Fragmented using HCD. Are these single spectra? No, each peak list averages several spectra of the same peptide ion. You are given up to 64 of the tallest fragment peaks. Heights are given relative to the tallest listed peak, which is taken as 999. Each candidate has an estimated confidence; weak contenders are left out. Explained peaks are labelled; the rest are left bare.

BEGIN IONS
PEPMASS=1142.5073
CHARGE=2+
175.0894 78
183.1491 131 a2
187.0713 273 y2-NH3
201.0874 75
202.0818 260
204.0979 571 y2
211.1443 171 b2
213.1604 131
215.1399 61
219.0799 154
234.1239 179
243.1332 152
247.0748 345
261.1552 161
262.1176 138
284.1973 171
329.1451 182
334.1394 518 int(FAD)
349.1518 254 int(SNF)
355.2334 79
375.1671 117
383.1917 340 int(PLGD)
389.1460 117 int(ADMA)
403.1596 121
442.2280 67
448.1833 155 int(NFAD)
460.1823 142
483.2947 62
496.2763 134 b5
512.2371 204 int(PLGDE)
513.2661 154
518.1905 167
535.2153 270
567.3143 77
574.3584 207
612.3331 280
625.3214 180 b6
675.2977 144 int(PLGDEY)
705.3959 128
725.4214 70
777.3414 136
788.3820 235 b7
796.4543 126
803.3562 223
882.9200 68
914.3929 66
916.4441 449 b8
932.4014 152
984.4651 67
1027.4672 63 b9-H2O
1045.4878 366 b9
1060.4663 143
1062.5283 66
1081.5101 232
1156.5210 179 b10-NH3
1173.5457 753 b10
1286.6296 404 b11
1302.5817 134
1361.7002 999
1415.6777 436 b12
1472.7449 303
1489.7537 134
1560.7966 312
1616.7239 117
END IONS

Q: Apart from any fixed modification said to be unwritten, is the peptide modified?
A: Nope.

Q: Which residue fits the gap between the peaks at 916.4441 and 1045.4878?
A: The two peaks differ by 129.0437; this matches glutamate (E), residue mass 129.0426.

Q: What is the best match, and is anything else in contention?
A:
  LPLGDEYQEQLESNFADMAN (near certain)

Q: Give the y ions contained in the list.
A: y2.

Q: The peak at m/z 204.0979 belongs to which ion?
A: m/z 204.0979 is assigned as y2, that is, the last 2 residues (AN), charge 1+.

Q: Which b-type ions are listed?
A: b2, b5, b6, b7, b8, b9, b10, b11 and b12.